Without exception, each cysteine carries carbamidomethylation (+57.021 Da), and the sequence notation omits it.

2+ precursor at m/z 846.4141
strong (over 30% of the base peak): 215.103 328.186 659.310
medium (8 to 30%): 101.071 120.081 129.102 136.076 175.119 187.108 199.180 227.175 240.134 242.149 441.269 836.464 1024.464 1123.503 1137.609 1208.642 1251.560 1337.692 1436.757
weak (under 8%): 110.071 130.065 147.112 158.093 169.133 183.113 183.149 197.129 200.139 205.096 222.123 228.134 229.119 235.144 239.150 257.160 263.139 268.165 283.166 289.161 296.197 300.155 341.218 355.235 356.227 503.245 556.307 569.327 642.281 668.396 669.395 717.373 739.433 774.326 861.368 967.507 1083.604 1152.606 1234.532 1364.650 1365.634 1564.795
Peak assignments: 175.119 is y1 +R, 289.161 is y2 +N, 659.310 is y6, 861.368 is y8 +SD, 1123.503 is y10 +VY, 1251.560 is y11 +Q, 1364.650 is y12 +L, 215.103 is b2 +DV, 328.186 is b3 +L, 441.269 is b4 +L, 569.327 is b5 +Q, 668.396 is b6 +V, 158.093 is y1-NH3, 642.281 is y6-NH3, 1234.532 is y11-NH3, 187.108 is a2, 199.180 is internal-LL-CO, 200.139 is internal-QV-CO, 227.175 is internal-LL, 228.134 is internal-QV, 235.144 is internal-VY-CO, 242.149 is internal-LQ, 263.139 is internal-VY, 341.218 is internal-LQV, 355.235 is internal-LLQ, 101.071 is imm. Q, 136.076 is imm. Y
Ranking: {"DVLLQVYSDPGSENR": 0.99}
Molecular formula: C72H114N20O27
Theoretical neutral mass: 1690.8162 Da
Matched intensity: 62%
Backbone bonds with an ion: 9 of 14
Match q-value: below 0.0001
Measured neutral mass: 1690.814 Da

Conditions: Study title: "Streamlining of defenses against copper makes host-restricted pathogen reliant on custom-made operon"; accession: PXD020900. Material from Bordetella bronchiseptica was analysed. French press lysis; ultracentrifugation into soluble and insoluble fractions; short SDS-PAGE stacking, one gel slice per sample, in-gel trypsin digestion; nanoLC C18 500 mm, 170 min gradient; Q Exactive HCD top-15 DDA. Sample conditions: material: cells; medium: Stainer-Scholte medium. Protease for the digest: trypsin. Spectrometer: Q Exactive.